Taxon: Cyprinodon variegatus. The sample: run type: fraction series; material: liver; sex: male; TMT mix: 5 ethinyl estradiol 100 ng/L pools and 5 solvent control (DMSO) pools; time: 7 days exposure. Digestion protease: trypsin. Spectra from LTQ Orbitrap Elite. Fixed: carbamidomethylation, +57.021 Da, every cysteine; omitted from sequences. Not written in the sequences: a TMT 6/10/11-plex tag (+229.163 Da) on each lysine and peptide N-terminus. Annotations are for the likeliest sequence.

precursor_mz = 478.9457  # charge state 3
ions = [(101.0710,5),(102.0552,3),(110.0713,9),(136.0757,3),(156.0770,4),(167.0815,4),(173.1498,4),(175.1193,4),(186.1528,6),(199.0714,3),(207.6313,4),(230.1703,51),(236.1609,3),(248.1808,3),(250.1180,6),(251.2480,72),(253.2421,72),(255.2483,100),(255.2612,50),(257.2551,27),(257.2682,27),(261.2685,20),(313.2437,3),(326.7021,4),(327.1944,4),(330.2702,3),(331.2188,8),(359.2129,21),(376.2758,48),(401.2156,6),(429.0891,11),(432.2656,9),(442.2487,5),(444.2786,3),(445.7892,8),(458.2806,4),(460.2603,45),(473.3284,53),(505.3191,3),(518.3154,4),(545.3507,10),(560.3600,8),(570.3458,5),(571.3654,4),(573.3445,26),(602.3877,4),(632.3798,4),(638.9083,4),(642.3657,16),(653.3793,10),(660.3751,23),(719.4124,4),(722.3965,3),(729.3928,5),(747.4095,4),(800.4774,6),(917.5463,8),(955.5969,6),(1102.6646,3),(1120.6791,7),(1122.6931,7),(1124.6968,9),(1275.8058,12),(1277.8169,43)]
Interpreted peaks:
- 473.3284: y2
- 230.1703: intact tag
- 376.2758: y1
- 460.2603: b2
- 573.3445: b3
- 660.3751: b4
- 359.2129: b1
- 642.3657: b4-18
- 545.3507: a3
- 432.2656: a2
- 331.2188: a1
- 560.3600: y3
- 101.0710: immonium Q
- 442.2487: b2-18
- 729.3928: b5-18
- 632.3798: a4
- 719.4124: a5
- 747.4095: b5
- 102.0552: immonium E
Proposed sequence: ETLSSQSPK
Certainty: near certain, 99%
Modified residues: only the fixed ones; Elemental formula: C56[13C]8H109N13[15N]2O21; Calculated mass: 1433.8132 Da; Explained intensity: 36%; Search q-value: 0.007; Protein: Cytochrome b-c1 complex subunit Rieske, mitochondrial (A0A3Q2CIU3); Position in protein: 52-60; Organism: Cyprinodon variegatus; Order taken from the database: none